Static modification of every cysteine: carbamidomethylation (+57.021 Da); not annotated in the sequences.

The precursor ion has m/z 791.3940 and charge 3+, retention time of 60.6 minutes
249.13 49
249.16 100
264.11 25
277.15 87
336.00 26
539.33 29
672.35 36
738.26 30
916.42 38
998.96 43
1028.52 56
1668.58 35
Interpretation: LYVTYFEGNKEGGLEPDLEAK, probability 60%
Annotated peaks:
* 249.16 = a2
* 277.15 = b2
* 1028.52 = y10
* 998.96 = y18(2+)
* 672.35 = y6

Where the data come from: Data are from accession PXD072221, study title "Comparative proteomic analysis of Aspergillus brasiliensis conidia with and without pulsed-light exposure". Source species: Aspergillus brasiliensis CBS 101740. The peptides result from digestion with trypsin. Which instrument? Q Exactive HF.